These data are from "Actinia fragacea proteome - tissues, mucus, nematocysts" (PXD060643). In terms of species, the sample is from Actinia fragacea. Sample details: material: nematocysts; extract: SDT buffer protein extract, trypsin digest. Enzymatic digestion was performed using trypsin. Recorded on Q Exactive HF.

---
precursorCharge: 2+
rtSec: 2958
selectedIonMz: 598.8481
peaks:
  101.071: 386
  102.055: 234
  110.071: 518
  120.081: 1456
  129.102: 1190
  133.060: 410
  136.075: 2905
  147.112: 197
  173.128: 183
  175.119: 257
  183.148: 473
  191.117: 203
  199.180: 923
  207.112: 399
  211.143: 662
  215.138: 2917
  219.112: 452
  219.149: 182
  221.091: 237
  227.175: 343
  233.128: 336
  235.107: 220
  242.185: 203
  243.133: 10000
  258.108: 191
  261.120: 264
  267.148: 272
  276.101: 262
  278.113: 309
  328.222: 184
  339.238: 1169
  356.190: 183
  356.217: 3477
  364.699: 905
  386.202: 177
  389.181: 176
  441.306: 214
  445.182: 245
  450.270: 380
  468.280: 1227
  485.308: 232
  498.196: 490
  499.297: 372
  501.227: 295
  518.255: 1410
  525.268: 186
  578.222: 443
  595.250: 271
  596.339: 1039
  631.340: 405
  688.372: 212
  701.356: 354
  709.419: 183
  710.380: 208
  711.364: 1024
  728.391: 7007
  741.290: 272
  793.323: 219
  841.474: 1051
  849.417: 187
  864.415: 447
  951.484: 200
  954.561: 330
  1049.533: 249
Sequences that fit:
  IEIIPLKEQN [0.99]
Mods: none; Precursor mass error: +0.3 ppm; Explained intensity: 71%; Bond coverage: 7 of 9; Precursor neutral mass: 1195.682 Da; Termini: one end was not made by the enzyme
What each peak is:
b2	243.133
y6	728.391
b3	356.217
a2	215.138
y4	518.255
internal-PLKE	468.280
internal-PLK	339.238
y7	841.474
internal-PLKEQ	596.339
y6-NH3	711.364
internal-II-CO	199.180
y6^2	364.699
internal-IP	211.143
internal-IP-CO	183.148
y1	133.060
y5	631.340
imm Q	101.071
internal-II	227.175
y8	954.561
y4-NH3	501.227
y2	261.120
imm E	102.055
y6-H2O	710.380
internal-LK	242.185
internal-EQ	258.108
a3	328.222
y6-NH3^2	356.190
internal-KEQ	386.202